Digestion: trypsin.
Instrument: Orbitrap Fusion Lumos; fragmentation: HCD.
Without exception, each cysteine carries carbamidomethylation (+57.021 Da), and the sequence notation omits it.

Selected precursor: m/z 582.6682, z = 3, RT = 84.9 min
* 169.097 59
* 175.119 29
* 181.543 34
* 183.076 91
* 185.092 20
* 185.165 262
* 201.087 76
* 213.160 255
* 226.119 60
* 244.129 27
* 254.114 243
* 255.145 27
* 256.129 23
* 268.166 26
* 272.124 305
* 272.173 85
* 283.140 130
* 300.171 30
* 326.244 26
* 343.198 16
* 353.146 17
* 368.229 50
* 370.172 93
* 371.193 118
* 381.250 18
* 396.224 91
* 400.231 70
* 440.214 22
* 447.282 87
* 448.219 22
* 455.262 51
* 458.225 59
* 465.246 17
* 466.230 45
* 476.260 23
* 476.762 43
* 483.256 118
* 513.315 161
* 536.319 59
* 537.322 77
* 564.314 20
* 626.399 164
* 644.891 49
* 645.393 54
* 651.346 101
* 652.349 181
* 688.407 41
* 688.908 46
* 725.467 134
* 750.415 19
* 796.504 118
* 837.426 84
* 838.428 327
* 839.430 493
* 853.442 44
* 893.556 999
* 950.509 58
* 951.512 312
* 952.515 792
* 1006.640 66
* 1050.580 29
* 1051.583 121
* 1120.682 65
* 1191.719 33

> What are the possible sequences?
{"[+42.0106]-ASAVSPANLPAVLLQPR": "high"}

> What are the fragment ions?
y1 = 175.119, y2 = 272.173, y3 = 400.231, y4 = 513.315, y5 = 626.399, y6 = 725.467, y7 = 796.504, y8 = 893.556, y8++ = 447.282, y9 = 1006.640, y10 = 1120.682, y11 = 1191.719, y12++ = 644.891, y13++ = 688.407, b2 = 201.087, b3 = 272.124, b4 = 371.193, b5 = 458.225, b9 = 853.442, y2-NH3 = 255.145, b2-H2O = 183.076, b3-H2O = 254.114, b5-H2O = 440.214, a3 = 244.129, a4 = 343.198, int PA = 169.097, int SP = 185.092, int QP = 226.119, int SPA = 256.129, int PAV = 268.166, int PAN = 283.140, int SPAN = 370.172, int LPAV = 381.250, int PANL = 396.224, int PANLPA = 564.314, y12++ 13C = 645.393, y13++ 13C = 688.908
Likely also present: IVIWDFLTR/2 at m/z 581.83, with b2 = 213.160, b3 = 326.244, y4 = 536.319, y5 = 651.346, y6 = 837.426, y7 = 950.509